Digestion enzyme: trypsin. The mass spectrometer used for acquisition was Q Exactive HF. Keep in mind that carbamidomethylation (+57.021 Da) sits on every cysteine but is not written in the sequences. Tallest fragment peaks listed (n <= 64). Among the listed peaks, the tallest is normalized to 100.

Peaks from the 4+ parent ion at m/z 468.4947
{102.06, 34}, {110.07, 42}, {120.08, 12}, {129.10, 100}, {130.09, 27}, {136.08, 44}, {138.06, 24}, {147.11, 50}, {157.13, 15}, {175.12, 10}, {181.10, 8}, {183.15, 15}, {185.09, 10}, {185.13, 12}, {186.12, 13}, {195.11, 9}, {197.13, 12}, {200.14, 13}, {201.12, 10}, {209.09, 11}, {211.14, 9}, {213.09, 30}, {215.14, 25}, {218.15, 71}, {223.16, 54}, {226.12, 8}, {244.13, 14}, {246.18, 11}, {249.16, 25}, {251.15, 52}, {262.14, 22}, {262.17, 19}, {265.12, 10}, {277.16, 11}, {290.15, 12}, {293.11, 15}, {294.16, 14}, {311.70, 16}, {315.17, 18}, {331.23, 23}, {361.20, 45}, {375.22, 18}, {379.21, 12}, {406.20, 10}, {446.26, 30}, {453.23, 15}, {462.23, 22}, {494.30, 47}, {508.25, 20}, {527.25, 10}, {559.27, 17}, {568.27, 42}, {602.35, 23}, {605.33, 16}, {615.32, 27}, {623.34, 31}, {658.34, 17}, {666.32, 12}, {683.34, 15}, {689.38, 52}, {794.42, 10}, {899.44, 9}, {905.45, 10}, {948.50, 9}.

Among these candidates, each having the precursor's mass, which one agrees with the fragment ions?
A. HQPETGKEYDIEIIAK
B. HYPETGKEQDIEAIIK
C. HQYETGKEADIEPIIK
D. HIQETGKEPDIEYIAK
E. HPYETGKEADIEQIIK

Answer: D, HIQETGKEPDIEYIAK. Per candidate, the matched b and y ions number 3 for A, 1 for B, 1 for C, 13 for D and 1 for E.

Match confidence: very strong, 99%
Annotated peaks: 129.10 y1-H2O, 218.15 y2, 223.16 a2, 251.15 b2, 147.11 y1, 494.30 y4, 361.20 b3-H2O, 136.08 Imm-Y, 110.07 Imm-H, 568.27 b10²⁺, 102.06 Imm-E, 623.34 y5, 213.09 PD internal, 130.09 y1-NH3, 249.16 YI-CO internal, 331.23 y3, 462.23 b8²⁺, 508.25 b4, 315.17 GKE internal, 559.27 b10-H2O²⁺, 605.33 y5-H2O, 453.23 b8-H2O²⁺, 293.11 EY internal, 157.13 IA-CO internal, 200.14 y2-H2O, 186.12 GK internal, 379.21 b3, 666.32 b6, 185.13 IA internal, 277.16 YI internal, 185.09 PD-CO internal, 905.45 b8-H2O, 201.12 y2-NH3, 265.12 EY-CO internal, 794.42 b7, 406.20 IEY internal, 948.50 y8